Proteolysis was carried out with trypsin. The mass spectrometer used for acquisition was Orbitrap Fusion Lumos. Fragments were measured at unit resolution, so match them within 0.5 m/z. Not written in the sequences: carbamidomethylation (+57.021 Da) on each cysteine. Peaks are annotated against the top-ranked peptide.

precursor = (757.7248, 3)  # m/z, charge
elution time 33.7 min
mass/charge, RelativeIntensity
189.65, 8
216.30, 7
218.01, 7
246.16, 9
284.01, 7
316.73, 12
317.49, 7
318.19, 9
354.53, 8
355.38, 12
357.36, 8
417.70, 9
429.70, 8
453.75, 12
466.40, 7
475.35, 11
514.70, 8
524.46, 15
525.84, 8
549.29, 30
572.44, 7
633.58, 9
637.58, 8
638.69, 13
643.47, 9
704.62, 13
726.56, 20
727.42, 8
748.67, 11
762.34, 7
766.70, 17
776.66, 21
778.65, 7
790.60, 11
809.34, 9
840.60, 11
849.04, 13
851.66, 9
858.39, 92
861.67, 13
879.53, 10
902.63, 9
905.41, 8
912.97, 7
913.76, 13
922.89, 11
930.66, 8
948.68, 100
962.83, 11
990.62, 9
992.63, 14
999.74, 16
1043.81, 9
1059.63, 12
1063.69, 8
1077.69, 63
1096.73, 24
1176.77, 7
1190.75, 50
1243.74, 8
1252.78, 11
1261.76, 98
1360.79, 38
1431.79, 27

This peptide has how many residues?
22 residues in total.

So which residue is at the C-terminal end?
Lysine, i.e. K.

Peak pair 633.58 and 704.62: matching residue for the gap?
Measured gap 71.04 versus residue mass 71.04: a match to alanine (A).

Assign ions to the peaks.
y17+++: 572.44
y6: 633.58
y7: 704.62
y16++: 809.34
b8: 840.60
y8: 851.66
b17-H2O++: 861.67
y18-H2O++: 912.97
y9-H2O: 930.66
y9: 948.68
b10-H2O: 992.63
y10-H2O: 1059.63
y10: 1077.69
b12-H2O: 1176.77
y11: 1190.75
y12-H2O: 1243.74
y12: 1261.76
y13: 1360.79
y14: 1431.79

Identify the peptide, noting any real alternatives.
#1 SVELEPGQAVAIEPFATDGRGK (prob. 99%)

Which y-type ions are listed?
y6, y7, y8, y9, y10, y11, y12, y13, y14, y16 and y17.